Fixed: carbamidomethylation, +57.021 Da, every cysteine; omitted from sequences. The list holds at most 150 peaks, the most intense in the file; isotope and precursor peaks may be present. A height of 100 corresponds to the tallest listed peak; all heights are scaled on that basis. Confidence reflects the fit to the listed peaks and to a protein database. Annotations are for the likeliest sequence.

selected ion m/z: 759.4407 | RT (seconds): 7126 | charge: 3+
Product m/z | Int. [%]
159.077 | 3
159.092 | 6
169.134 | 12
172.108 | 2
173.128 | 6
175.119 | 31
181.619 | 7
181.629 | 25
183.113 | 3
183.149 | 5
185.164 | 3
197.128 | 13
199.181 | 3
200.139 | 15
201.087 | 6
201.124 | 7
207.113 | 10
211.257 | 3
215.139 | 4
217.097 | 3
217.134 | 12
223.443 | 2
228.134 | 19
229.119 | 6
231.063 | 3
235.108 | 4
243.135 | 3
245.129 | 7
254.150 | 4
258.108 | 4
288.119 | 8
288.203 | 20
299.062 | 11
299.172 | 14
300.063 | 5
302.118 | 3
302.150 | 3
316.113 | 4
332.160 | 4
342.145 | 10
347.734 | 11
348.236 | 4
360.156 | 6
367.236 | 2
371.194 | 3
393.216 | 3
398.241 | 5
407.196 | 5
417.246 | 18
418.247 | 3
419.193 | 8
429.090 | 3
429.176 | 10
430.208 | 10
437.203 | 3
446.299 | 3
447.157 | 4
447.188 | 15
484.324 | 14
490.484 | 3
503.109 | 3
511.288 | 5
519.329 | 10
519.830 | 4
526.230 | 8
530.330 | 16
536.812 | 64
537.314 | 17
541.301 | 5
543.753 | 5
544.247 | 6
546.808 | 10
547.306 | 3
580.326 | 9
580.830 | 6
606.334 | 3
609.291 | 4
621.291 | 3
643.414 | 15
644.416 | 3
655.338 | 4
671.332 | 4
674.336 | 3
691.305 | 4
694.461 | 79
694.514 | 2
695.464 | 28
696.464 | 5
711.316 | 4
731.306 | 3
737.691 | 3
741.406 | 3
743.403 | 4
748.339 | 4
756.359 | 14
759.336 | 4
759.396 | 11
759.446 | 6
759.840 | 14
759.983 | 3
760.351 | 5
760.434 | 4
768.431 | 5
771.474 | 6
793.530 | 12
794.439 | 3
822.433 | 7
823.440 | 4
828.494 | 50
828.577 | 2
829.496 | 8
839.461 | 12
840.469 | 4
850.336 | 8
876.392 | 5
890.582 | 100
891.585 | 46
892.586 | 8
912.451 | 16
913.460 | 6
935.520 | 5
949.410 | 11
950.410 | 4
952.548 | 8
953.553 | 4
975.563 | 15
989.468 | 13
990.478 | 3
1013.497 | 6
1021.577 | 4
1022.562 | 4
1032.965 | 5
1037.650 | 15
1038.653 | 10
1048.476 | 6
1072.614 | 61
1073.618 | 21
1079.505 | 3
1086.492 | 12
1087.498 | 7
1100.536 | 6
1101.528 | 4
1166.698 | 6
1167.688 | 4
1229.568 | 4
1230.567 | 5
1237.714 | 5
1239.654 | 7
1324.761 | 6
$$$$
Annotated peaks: 159.08: int(SA) | 169.13: int(PV-CO) | 173.13: int(LS-CO) | 175.12: y1 | 183.11: int(LS-H2O) | 197.13: int(PV) | 200.14: a2 | 201.09: int(AE) | 201.12: int(LS) | 217.13: int(FP-CO) | 228.13: b2 | 229.12: int(VE) | 245.13: int(FP) | 258.11: int(EQ) | 288.12: int(SAE) | 288.20: y2 | 299.17: b3 | 347.73: y6++ | 348.24: y6++ 13C | 371.19: int(EQL) | 398.24: b4 | 484.32: y4 | 519.33: y9++ | 519.83: y9++ 13C | 655.34: b6 | 694.46: y6 | 695.46: y6 13C | 696.46: y6 13C2 | 768.43: b7 | 793.53: y7 | 822.43: b8-NH3 | 823.44: b8-NH3 13C | 839.46: b8 | 840.47: b8 13C | 890.58: y8 | 891.59: y8 13C | 892.59: y8 13C2 | 935.52: b9-NH3 | 952.55: b9 | 953.55: b9 13C | 1021.58: b10-H2O | 1037.65: y9 | 1038.65: y9 13C | 1166.70: y10 | 1239.65: b12 | 1324.76: y12
Call: NLAVEQLALSAEFPVPLPVLR - 0.99
PTMs: none
Calculated monoisotopic mass: 2275.2940 Da
Mass error: +2.8 ppm
Share of listed intensity explained: 43%
Bond coverage: 15 of 20
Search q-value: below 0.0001
Precursor neutral mass: 2275.300 Da
Stretches of unproven order: N1-L2, E5-Q6, S10-A11, P16-L17, P18-V19

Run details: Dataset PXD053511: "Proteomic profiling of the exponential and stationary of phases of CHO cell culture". The biological source of the sample is Cricetulus griseus. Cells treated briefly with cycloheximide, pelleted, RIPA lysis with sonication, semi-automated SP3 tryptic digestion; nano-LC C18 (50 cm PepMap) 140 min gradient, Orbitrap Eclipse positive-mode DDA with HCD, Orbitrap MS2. Experimental condition: strain: CHO-K1GS (non-antibody producing); material: cell pellet; medium: CD FortiCHO with 4 mM L-glutamine; treatment: cycloheximide before harvest; dose: 100 µg/ml for 5 min; time: 96 h (exponential phase). Proteolysis was carried out with trypsin. Spectra were acquired by HCD fragmentation; the instrument was Orbitrap Eclipse.